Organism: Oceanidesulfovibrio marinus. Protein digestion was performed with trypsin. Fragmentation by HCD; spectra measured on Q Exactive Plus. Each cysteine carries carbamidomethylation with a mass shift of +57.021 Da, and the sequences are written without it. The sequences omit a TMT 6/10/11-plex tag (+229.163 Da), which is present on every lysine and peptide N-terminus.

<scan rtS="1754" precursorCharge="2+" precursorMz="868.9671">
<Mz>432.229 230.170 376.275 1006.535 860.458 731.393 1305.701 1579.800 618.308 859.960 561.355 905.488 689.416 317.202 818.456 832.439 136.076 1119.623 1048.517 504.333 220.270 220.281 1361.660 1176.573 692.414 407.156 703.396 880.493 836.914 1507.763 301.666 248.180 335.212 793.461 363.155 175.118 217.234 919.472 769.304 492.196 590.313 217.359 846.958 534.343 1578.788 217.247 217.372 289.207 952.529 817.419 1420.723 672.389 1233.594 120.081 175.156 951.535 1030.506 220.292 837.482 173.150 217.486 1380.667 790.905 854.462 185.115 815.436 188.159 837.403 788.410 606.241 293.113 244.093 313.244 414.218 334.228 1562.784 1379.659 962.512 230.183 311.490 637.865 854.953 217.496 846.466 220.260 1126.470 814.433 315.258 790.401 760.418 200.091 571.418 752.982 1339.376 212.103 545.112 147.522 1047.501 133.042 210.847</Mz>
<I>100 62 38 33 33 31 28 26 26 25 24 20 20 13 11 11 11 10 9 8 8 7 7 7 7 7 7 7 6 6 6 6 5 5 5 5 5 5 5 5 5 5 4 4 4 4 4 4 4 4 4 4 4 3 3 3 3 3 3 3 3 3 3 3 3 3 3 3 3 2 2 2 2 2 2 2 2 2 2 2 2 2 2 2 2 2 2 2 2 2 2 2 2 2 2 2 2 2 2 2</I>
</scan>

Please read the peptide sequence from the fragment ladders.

Taking the precursor at m/z 868.9671 with its charge of 2+, we get a neutral mass of 1735.920 Da.

The y ladder begins at 19.018 (water plus a proton) and is read from the C-terminus:
y1 376.275: +357.257 = K(+229.16)
y2 504.333: +128.058 = Q
y3 561.355: +57.022 = G
y4 689.416: +128.061 = Q
y5 818.456: +129.040 = E
y6 905.488: +87.032 = S
y7 1006.535: +101.047 = T
y8 1119.623: +113.088 = L/I
y9 1305.701: +186.078 = W
y10 1420.723: +115.022 = D
What remains between the final y ion and the whole peptide (MH+)? 316.20 = S with the terminal +229.16

In the b series, reading runs from the N-terminus and begins at a proton (1.007):
b1 317.202: +316.195 = S with the terminal +229.16
b2 432.229: +115.027 = D
b3 618.308: +186.079 = W
b4 731.393: +113.085 = L/I
b5 832.439: +101.046 = T
b6 919.472: +87.033 = S
b7 1048.517: +129.045 = E
b8 1176.573: +128.056 = Q
b9 1233.594: +57.021 = G
b10 1361.660: +128.066 = Q
Remaining mass between the last b ion and MH+ - H2O: 357.26 = K(+229.16)

The matching sequence is SDWITSEQGQK, which has a calculated mass of 1735.915 Da. The masses do not tell L from I, so that choice is not read from the ladders.

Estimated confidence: 0.99
Peak annotations:
230.170,tag ion
289.207,a1
317.202,b1
376.275,y1
414.218,b2-H2O
432.229,b2
504.333,y2
561.355,y3
590.313,a3
618.308,b3
672.389,y4-NH3
689.416,y4
703.396,a4
731.393,b4
814.433,b5-H2O
818.456,y5
832.439,b5
859.960,parent-H2O^2
860.458,parent-NH3^2
905.488,y6
919.472,b6
1006.535,y7
1030.506,b7-H2O
1048.517,b7
1119.623,y8
1176.573,b8
1233.594,b9
1305.701,y9
1361.660,b10
1420.723,y10